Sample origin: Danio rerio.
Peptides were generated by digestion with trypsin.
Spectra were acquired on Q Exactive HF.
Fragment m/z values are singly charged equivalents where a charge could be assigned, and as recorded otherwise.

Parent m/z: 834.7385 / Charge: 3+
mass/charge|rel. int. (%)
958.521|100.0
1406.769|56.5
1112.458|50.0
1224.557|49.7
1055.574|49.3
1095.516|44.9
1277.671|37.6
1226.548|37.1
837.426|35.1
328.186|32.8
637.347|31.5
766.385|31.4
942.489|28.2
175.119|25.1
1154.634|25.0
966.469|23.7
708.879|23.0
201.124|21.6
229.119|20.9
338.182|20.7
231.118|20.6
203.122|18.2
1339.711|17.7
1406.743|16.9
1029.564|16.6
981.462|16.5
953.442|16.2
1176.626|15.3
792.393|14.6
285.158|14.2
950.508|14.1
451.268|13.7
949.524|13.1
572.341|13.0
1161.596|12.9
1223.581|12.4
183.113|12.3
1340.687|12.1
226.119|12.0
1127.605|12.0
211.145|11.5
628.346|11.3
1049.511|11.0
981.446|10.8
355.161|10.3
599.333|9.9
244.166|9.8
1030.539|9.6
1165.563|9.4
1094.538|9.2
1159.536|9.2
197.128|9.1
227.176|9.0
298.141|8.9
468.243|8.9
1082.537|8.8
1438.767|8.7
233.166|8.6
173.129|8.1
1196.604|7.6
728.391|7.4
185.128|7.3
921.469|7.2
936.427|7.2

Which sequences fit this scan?
1) AIPVKPAEDDELEEEAEWIYR (99%)

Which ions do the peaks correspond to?
175.119 -> y1; 338.182 -> y2; 451.268 -> y3; 637.347 -> y4; 766.385 -> y5; 837.426 -> y6; 966.469 -> y7; 1095.516 -> y8; 1224.557 -> y9; 1159.536 -> y19 2+; 185.128 -> b2; 1165.563 -> b11; 298.141 -> int(PAE)

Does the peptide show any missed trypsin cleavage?
Zero missed sites.

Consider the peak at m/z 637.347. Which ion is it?
The peak at m/z 637.347 is the ion y4, which here means the last 4 residues (WIYR), charge 1+.